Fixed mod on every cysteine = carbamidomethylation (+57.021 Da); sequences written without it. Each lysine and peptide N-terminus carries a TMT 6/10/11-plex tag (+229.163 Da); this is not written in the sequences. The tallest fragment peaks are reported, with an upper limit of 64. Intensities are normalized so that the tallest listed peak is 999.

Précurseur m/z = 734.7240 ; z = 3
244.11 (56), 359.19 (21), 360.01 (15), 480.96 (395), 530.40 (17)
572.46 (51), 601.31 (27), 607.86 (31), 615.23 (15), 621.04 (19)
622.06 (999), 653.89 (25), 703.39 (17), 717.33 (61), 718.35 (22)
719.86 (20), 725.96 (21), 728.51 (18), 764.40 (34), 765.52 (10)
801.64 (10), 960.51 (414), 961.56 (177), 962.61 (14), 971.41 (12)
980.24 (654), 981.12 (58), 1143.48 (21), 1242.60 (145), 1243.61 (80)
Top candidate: GCPALGDENVPVYKPQ
How sure: good
Not ruled out: -
Explained intensity: 89%
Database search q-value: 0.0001
Measured neutral mass: 2201.150 Da
Peptide ends: one end was not made by the enzyme
Stretches of unproven order: G1-A4, L5-N9, P11-V12, P15-Q16
Assignments:
244.11  y2
480.96  y6(2+)
572.46  b9(2+)
601.31  y3
615.23  b4
622.06  b10(2+)
764.40  y4
765.52  y4+i
960.51  y6
961.56  y6+i
980.24  b14(2+)
1143.48  b9
1242.60  b10
1243.61  b10+i

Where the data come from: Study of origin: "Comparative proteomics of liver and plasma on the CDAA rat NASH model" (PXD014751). Material from Rattus norvegicus was analysed. Sample details: strain: Han Wistar (RjHan:WI); time: 12 weeks on diet; diet: CDAA and CSAA animals mixed in one TMT plex. Peptides were generated by digestion with trypsin. Data were collected with CID fragmentation on Orbitrap Fusion Lumos. MS2 resolution: low (0.5 m/z tolerance).